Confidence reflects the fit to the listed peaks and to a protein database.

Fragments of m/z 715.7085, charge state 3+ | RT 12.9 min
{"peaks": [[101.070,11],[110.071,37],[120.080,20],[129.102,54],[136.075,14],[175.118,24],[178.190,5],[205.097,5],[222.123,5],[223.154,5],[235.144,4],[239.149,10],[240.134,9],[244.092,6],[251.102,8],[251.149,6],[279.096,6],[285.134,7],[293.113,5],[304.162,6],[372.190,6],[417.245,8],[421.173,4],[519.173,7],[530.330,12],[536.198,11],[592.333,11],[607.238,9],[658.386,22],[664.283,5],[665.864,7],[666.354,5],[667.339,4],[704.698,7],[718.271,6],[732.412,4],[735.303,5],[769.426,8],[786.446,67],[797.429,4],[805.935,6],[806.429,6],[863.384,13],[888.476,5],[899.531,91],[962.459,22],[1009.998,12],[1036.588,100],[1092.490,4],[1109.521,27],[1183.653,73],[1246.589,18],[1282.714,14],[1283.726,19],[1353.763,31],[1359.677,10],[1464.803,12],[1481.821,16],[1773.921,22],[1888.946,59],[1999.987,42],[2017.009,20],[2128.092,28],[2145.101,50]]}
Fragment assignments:
m/z 175.12: y(1) +R
m/z 304.16: y(2) +E
m/z 417.25: y(3) +L
m/z 530.33: y(4) +L
m/z 658.39: y(5) +Q
m/z 786.45: y(6) +Q
m/z 899.53: y(7) +L
m/z 1036.59: y(8) +H
m/z 1183.65: y(9) +F
m/z 592.33: y(9)++
m/z 1282.71: y(10) +V
m/z 1353.76: y(11) +A
m/z 1481.82: y(12) +Q
m/z 805.94: y(13)++ +E
m/z 1773.92: y(14) +Y
m/z 1888.95: y(15) +D
m/z 2017.01: y(16) +Q
m/z 372.19: b(3) +KQD
m/z 664.28: b(5) +YE
m/z 863.38: b(7) +QA
m/z 962.46: b(8) +V
m/z 1109.52: b(9) +F
m/z 1246.59: b(10) +H
m/z 1359.68: b(11) +L
m/z 769.43: y(6)-NH3
m/z 1464.80: y(12)-NH3
m/z 732.41: y(12)-H2O++
m/z 797.43: y(13)-NH3++
m/z 1999.99: y(16)-NH3
m/z 239.15: b(2)-H2O
m/z 240.13: b(2)-NH3
m/z 120.08: b(2)-H2O++
m/z 1092.49: b(9)-NH3
m/z 2145.10: parent
m/z 223.15: internal-HL-CO
m/z 244.09: internal-QD
m/z 251.10: internal-DY-CO
m/z 251.15: internal-HL
m/z 279.10: internal-DY
m/z 285.13: internal-FH
m/z 293.11: internal-YE
m/z 421.17: internal-YEQ
m/z 536.20: internal-QDYE
m/z 101.07: immonium Q
m/z 110.07: immonium H
m/z 136.08: immonium Y
m/z 806.43: y(13)++ isotope
m/z 1283.73: y(10) isotope
Rank 1: KQDYEQAVFHLQQLLER 0.99
Modified residues: none | Monoisotopic mass: 2144.1015 Da | Share of listed intensity explained: 85% | Measured neutral mass: 2144.104 Da | Order not shown by the fragments: none

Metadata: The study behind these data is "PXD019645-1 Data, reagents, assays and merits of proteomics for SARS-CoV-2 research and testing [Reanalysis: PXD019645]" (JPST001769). Protease used: trypsin. These spectra were measured on Orbitrap Fusion Lumos.